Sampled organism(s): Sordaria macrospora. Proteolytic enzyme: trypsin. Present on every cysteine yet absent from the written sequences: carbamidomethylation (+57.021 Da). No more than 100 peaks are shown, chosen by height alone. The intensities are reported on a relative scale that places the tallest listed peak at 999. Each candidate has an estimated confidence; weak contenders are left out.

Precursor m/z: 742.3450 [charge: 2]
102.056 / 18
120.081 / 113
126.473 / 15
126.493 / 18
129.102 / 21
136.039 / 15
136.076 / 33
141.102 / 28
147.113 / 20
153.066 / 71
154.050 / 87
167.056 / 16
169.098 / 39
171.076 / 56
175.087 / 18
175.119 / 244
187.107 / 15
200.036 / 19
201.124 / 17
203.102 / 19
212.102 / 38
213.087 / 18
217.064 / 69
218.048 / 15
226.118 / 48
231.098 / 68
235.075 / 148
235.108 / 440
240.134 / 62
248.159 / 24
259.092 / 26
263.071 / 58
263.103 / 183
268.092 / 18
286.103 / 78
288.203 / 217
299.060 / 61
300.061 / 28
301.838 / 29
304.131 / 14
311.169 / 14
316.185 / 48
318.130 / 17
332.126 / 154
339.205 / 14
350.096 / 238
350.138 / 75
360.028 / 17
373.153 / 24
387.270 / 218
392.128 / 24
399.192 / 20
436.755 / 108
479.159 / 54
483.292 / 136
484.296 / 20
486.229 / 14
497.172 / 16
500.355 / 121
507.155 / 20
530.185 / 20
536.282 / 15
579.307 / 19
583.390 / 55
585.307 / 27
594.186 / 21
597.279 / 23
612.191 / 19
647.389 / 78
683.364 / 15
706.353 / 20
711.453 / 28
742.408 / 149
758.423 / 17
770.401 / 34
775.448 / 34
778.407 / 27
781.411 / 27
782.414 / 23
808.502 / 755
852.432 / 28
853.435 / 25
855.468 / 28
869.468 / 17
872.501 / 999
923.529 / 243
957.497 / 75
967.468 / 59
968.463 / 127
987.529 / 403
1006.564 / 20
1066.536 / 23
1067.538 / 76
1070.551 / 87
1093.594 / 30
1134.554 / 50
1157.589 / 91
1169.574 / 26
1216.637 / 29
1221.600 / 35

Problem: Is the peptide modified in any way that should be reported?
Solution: Yes. Reportable: oxidation on M4 and oxidation on M8.

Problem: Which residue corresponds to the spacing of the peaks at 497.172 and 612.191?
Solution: The residue mass of aspartate (D) is 115.027, which matches the gap of 115.019.

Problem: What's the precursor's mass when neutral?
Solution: In daltons, 1482.675, from (m/z − 1.00728) × 2.

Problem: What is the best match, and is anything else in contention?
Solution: DFSM[Oxidation]DPQM[Oxidation]IVIR
Assignment confidence: highly likely
Next best: none close

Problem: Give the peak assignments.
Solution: 120.081 -> immonium F; 175.119 -> y(1); 213.087 -> DP internal; 217.064 -> SM[Oxidation]-18 internal; 226.118 -> PQ internal; 235.075 -> SM[Oxidation] internal; 235.108 -> a(2); 263.071 -> M[Oxidation]D internal; 263.103 -> b(2); 288.203 -> y(2); 332.126 -> b(3)-18; 350.138 -> b(3); 373.153 -> PQM[Oxidation] internal; 387.270 -> y(3); 436.755 -> y(7)(2+); 479.159 -> b(4)-18; 497.172 -> b(4); 500.355 -> y(4); 583.390 -> y(5)-64; 585.307 -> PQM[Oxidation]IV internal; 594.186 -> b(5)-18; 612.191 -> b(5); 647.389 -> y(5); 711.453 -> y(6)-64; 758.423 -> y(6)-17; 775.448 -> y(6); 808.502 -> y(7)-64; 855.468 -> y(7)-17; 872.501 -> y(7); 923.529 -> y(8)-64; 987.529 -> y(8); 1134.554 -> y(9); 1221.600 -> y(10)

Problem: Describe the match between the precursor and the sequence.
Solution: The calculated value is m/z 742.3496, and the resulting error is -6.2 ppm.

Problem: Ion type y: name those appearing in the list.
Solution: y1, y2, y3, y4, y5, y6, y7, y8, y9 and y10.

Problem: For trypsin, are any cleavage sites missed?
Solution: Missed sites: 0.

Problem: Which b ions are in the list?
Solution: b2, b3, b4 and b5.